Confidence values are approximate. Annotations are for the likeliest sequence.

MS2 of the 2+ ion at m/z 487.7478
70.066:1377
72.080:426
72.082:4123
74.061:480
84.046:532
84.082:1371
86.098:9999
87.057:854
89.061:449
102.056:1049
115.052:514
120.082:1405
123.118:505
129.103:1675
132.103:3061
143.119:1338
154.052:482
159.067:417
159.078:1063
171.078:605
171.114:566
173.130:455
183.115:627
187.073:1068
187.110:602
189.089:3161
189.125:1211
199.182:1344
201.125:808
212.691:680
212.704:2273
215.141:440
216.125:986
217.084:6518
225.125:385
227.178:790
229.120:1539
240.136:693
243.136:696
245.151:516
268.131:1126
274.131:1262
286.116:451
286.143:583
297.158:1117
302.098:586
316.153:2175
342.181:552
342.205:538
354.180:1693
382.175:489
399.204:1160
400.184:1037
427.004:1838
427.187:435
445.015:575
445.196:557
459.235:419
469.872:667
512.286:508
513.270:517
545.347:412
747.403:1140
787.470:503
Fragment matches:
86.098 → imm L/I
217.084 → b2
189.089 → a2
132.103 → y1
316.153 → b3
189.125 → y2
102.056 → imm E
400.184 → y5-NH3
87.057 → imm N
286.143 → y3-NH3
171.114 → y2-H2O
445.196 → b4
342.181 → y4-H2O
342.205 → int. VEL
84.046 → imm E-H2O
513.270 → y6-NH3
286.116 → int. GGNG
427.187 → b4-H2O
72.080 → imm V
Top candidate: SEVELGGNGL
ID confidence: firm, 99%
Modifications: none | Chemical formula: C40H67N11O17 | Calculated mass: 973.4716 Da | Explained intensity: 44% | Bonds covered: 5 of 9 | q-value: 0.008 | Protein match: Microtubule cross-linking factor 2 (MTCL2, O94964) | Location: 1150-1159 | Taxon: Homo sapiens | Neutral mass: 973.481 Da

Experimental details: The sample was taken from Homo sapiens. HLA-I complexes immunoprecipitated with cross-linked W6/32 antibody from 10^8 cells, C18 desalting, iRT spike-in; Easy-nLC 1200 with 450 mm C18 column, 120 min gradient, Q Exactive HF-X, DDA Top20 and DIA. Sample details: strain: HAP1; material: cultured cells; extract: HLA class I immunopeptides (W6/32 immunoprecipitation). Digestion protocol: none (no protease). Fragmentation mode: HCD.